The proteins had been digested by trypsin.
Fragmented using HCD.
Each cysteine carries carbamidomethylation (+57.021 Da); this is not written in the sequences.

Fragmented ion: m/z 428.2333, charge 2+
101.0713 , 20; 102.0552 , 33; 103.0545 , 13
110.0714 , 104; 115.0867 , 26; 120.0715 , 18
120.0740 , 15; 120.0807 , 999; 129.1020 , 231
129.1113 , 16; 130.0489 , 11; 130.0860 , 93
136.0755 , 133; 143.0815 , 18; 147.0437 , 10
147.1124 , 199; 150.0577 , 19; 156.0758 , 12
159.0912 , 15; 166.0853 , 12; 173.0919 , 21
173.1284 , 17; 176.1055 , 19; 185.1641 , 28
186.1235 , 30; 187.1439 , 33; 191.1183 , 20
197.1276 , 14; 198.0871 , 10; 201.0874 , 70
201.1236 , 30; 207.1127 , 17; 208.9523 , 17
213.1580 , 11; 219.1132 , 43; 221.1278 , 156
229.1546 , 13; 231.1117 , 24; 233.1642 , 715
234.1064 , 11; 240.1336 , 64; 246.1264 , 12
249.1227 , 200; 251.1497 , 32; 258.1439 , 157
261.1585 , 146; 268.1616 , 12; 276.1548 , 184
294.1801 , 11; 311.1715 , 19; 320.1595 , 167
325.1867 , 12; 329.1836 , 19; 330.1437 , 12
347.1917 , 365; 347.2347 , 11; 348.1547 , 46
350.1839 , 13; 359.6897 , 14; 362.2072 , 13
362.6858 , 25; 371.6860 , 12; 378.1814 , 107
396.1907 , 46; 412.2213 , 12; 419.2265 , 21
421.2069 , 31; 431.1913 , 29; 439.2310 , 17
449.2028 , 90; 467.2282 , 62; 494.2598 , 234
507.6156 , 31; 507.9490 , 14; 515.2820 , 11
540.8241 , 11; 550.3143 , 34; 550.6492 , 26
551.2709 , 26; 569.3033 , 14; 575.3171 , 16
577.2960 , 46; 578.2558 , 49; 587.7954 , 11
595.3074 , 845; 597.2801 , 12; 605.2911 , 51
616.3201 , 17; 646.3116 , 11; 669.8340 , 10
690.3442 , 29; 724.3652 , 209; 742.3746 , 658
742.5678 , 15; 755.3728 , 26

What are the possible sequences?
IFTFAEK
Estimated probability: 99%

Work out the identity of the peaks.
147.11 -> y1 | 276.15 -> y2 | 347.19 -> y3 | 494.26 -> y4 | 595.31 -> y5 | 742.37 -> y6 | 261.16 -> b2 | 362.21 -> b3 | 129.10 -> y1-18 | 130.09 -> y1-17 | 258.14 -> y2-18 | 329.18 -> y3-18 | 577.30 -> y5-18 | 724.37 -> y6-18 | 362.69 -> y6-18^2+ | 233.16 -> a2 | 419.23 -> prec-18^2+ | 173.09 -> int AE-28 | 191.12 -> int FA-28 | 201.09 -> int AE | 219.11 -> int FA | 221.13 -> int FT-28 | 231.11 -> int FT-18 | 249.12 -> int FT | 320.16 -> int TFA | 330.14 -> int FAE-18 | 348.15 -> int FAE | 378.18 -> int FTF-18 | 396.19 -> int FTF | 449.20 -> int TFAE | 467.23 -> int FTFA | 102.06 -> imm. E | 120.08 -> imm. F

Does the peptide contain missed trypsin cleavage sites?
None.

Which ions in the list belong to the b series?
b2 and b3.

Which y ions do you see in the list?
y1, y2, y3, y4, y5 and y6.

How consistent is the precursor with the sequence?
The error is -2.1 ppm, given a calculated m/z of 428.2342.